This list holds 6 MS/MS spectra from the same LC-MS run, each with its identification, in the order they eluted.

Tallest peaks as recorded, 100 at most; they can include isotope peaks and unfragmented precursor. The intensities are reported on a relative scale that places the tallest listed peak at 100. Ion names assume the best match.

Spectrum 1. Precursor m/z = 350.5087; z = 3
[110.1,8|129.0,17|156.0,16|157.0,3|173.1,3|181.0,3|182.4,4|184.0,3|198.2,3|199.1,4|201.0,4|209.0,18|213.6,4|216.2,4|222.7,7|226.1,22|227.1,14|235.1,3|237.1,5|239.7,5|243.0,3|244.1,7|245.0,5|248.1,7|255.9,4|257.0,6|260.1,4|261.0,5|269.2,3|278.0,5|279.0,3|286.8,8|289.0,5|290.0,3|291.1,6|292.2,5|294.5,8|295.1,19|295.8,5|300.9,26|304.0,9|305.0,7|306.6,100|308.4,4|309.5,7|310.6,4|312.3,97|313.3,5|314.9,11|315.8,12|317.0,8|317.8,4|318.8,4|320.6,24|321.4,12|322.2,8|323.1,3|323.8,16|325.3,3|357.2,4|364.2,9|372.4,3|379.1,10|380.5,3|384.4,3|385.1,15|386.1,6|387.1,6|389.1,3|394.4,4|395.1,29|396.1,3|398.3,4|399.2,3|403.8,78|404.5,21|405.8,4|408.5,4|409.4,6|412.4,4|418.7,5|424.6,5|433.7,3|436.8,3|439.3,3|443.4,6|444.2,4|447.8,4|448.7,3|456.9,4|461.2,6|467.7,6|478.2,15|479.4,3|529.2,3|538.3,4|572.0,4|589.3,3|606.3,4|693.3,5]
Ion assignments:
y1 +H: 156.0
y3 +HA: 364.2
y4 +N: 478.2
y5 +Q: 606.3
y5²⁺: 304.0
y6 +S: 693.3
y7²⁺ +L: 403.8
y8³⁺ +K: 312.3
b2 +DK: 244.1
b3 +L: 357.2
y2-H2O: 209.0
b2-H2O or y6-H2O³⁺: 226.1
immonium H: 110.1
y4 iso1: 479.4
Call: DKLSQNHAH
Estimated probability: 99%
Not ruled out: nothing close
Precursor error: -0.7 ppm
Explained intensity: 31%
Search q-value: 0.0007
Precursor neutral mass: 1048.504 Da

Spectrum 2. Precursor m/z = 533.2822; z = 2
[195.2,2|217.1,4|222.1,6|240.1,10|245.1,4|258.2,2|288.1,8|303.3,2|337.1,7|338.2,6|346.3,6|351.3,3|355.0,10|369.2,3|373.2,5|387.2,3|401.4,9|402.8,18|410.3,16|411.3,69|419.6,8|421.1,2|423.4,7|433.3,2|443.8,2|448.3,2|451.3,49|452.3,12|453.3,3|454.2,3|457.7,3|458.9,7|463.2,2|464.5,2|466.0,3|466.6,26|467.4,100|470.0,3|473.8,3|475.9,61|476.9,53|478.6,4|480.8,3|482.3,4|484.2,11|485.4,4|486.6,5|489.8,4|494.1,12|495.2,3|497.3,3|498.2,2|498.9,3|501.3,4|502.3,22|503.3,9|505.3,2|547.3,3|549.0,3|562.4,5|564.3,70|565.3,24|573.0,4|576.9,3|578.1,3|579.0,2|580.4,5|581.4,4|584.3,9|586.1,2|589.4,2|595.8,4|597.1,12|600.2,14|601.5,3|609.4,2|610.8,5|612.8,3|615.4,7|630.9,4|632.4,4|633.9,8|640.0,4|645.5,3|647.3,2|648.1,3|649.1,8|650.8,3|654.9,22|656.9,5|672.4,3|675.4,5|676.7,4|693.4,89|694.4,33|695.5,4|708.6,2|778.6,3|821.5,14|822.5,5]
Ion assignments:
y2 +RI: 288.1
y3 +Y: 451.3
y4 +I: 564.3
y5 +E: 693.4
y6 +K: 821.5
y6²⁺: 411.3
y7²⁺ +E: 475.9
b2 +DE: 245.1
b3 +K: 373.2
b4 +E: 502.3
b5 +I: 615.4
y5-H2O: 675.4
b4-H2O: 484.2
a2: 217.1
y3 iso1: 452.3
b4-H2O iso1: 485.4
b4 iso1: 503.3
y4 iso1: 565.3
y5 iso1: 694.4
y6 iso1: 822.5
Call: DEKEIYRI
Estimated probability: 99%
Not ruled out: nothing close
Precursor error: -0.4 ppm
Explained intensity: 48%
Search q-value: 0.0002
Precursor neutral mass: 1064.550 Da

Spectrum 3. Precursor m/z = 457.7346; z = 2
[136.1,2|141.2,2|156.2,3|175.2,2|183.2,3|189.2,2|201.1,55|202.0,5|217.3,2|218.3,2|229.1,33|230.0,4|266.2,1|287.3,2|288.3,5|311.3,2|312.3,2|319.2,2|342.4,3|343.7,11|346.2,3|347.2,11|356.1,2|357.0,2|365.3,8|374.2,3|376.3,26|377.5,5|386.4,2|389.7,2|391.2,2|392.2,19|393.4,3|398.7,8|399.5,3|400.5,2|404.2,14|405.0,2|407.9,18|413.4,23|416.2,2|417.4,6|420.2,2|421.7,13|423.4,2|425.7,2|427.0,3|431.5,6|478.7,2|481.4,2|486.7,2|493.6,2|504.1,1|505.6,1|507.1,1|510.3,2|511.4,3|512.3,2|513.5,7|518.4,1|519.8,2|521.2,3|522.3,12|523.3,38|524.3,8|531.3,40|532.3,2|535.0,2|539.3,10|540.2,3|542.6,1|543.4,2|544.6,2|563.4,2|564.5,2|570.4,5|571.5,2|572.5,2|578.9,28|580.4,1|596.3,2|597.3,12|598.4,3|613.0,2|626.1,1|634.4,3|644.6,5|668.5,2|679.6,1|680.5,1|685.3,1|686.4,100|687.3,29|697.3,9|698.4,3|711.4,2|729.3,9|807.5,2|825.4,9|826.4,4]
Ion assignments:
y3 +TKA: 319.2
y4 +G: 376.3
y5 +F: 523.3
y6 +Y: 686.4
y6²⁺: 343.7
b2 +DI: 229.1
b3 +Y: 392.2
b4 +F: 539.3
b5 +G: 596.3
b6 +T: 697.3
b7 +K: 825.4
b7²⁺: 413.4
b3-H2O: 374.2
b4-H2O: 521.2
a2: 201.1
immonium Y: 136.1
b3 iso1: 393.4
y5 iso1: 524.3
b4 iso1: 540.2
y6 iso1: 687.3
b6 iso1: 698.4
b7 iso1: 826.4
Call: DIYFGTKA
Estimated probability: 99%
Not ruled out: nothing close
Precursor error: +0.1 ppm
Explained intensity: 54%
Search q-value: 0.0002
Precursor neutral mass: 913.455 Da

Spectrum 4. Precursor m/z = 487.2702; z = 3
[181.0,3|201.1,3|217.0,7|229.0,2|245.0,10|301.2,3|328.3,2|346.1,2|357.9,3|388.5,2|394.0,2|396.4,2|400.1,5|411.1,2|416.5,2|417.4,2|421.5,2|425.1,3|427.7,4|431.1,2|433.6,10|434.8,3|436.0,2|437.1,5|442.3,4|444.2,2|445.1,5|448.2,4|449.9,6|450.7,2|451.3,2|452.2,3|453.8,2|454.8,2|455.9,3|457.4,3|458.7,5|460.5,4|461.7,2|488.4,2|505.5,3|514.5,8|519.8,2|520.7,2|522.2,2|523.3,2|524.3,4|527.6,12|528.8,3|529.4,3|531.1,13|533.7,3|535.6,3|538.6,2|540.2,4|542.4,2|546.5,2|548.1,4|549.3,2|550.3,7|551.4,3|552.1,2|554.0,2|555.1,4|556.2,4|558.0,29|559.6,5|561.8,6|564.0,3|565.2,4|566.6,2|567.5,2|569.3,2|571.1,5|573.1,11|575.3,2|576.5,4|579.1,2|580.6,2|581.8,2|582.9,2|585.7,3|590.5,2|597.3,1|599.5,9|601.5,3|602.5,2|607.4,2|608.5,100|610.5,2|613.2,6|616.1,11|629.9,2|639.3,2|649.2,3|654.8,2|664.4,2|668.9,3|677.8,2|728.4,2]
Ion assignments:
y10²⁺: 514.5
y11²⁺ +S: 558.0
y12²⁺ +T: 608.5
b2 +DE: 245.0
y12-H2O²⁺: 599.5
b6-NH3: 616.1
Call: DETSEALILAKKAA
Estimated probability: 99%
Not ruled out: nothing close
Precursor error: -2.9 ppm
Explained intensity: 36%
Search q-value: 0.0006
Precursor neutral mass: 1458.789 Da

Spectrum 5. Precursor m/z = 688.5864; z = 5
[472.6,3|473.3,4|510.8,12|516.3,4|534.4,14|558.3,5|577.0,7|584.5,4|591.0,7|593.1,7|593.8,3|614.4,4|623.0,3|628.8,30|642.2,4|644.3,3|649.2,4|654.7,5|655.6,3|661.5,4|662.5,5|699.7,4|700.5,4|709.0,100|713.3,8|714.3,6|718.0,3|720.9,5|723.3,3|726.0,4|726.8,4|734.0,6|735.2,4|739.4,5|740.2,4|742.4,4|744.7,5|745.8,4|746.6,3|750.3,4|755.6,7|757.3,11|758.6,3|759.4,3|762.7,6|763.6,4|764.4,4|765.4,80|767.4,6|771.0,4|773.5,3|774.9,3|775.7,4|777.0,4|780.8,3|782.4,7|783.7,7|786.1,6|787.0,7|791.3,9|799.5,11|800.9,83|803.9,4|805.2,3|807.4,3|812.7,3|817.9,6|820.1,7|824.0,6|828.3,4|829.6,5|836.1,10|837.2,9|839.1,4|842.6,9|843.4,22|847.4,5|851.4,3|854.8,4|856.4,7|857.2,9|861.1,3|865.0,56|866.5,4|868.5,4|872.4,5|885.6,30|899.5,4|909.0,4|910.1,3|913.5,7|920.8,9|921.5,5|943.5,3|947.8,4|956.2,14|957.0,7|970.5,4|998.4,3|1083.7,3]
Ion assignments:
y5: 516.3
y7 +KE: 773.5
y9 +AV: 943.5
y14²⁺: 765.4
y15²⁺ +A: 800.9
y16²⁺ +A: 836.1
b6: 713.3
b8 +SI: 913.5
b9 +G: 970.5
b19²⁺: 920.8
b20²⁺ +A: 956.2
Call: DNEKLISIGIAKDGSGIGAALC(cam)ALQAVKEKKGLA
Estimated probability: 99%
Not ruled out: nothing close
Precursor error: +1.2 ppm
Explained intensity: 25%
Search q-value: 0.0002
Precursor neutral mass: 3437.896 Da

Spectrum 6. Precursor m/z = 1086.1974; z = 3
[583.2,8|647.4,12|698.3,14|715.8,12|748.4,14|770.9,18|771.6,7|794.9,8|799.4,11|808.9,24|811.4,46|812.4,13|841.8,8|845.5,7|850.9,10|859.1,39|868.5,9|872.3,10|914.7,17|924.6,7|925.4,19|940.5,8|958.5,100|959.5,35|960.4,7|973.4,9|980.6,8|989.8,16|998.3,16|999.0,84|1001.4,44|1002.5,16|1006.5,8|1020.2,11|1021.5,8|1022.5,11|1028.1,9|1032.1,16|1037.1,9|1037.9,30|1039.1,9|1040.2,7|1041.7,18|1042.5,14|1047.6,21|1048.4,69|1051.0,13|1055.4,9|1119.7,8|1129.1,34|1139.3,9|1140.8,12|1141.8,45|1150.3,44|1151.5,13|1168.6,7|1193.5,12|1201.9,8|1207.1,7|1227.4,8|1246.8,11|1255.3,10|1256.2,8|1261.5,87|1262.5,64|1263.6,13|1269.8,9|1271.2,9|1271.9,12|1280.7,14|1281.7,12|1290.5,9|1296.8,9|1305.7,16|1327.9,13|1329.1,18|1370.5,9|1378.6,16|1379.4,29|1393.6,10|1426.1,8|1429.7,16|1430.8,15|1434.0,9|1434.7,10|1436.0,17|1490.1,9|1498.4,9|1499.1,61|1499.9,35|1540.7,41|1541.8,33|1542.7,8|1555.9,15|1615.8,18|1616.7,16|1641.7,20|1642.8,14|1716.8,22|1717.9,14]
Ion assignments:
y5: 647.4
y6 +T: 748.4
y8 +PL: 958.5
y13: 1540.7
y13²⁺: 770.9
y14 +T: 1641.7
y15²⁺ +W: 914.7
y20²⁺: 1193.5
y21²⁺ +R: 1271.2
y23²⁺ +TN: 1378.6
b8: 872.3
b9 +E: 1001.4
b11 +PY: 1261.5
b13 +PA: 1429.7
b14 +W: 1615.8
b14²⁺: 808.9
b15 +T: 1716.8
b15²⁺: 859.1
b20²⁺: 1150.3
b22²⁺ +PL: 1255.3
b23²⁺ +T: 1305.7
b26²⁺ +KEE: 1499.1
y8-H2O: 940.5
y19-H2O²⁺: 1119.7
b7-H2O: 698.3
y8 iso1: 959.5
b9 iso1: 1002.5
b11 iso1: 1262.5
b13 iso1: 1430.8
y13 iso1: 1541.8
b14 iso1: 1616.7
y14 iso1: 1642.8
b15 iso1: 1717.9
Call: DSANLTNREPYPAWTPENELPLTKEEIE
Estimated probability: 99%
Not ruled out: nothing close
Precursor error: +4.1 ppm
Explained intensity: 47%
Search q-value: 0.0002
Precursor neutral mass: 3255.570 Da

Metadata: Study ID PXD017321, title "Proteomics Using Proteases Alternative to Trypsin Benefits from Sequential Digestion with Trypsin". Origin (species): Schizosaccharomyces pombe OY26. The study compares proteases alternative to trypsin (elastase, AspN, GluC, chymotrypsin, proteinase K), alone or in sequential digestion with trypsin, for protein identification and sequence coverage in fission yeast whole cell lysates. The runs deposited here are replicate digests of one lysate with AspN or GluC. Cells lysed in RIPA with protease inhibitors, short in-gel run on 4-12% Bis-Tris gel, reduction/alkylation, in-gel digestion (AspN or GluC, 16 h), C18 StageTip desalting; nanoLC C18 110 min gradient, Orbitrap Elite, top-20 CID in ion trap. Recorded for this sample: strain: oy26; material: whole cell lysate; extract: in-gel digest with AspN. Protease used: Asp-N. MS2 spectra: CID, acquired on LTQ Orbitrap Elite. The fragment scans are low resolution (about ±0.5 m/z).